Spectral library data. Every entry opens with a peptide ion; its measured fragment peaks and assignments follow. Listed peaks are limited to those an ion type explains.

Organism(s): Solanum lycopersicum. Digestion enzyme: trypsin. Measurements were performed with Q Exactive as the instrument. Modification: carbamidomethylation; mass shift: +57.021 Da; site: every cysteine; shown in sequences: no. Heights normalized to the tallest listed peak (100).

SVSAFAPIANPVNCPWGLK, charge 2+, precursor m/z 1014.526
120.081 34 F immonium
129.103 9 y1-H2O
147.113 6 y1
159.113 11 a2
169.098 5 b2-H2O
183.149 11 int. PI-CO
187.108 18 b2
211.144 8 int. PI
219.113 7 int. AF
256.131 9 b3-H2O
282.184 7 int. API
288.135 7 int. SAF-H2O
306.145 22 int. SAF
327.165 36 b4-H2O
377.183 19 int. SAFA
396.224 20 int. PIAN
474.233 8 b5-H2O
545.272 10 b6-H2O
600.350 25 y5
733.393 7 y13^2
760.377 17 y6
874.419 33 y7
1070.553 76 y9
1184.587 30 y10
1255.623 28 y11
1465.763 100 y13
1536.799 20 y14
Certainty: 99%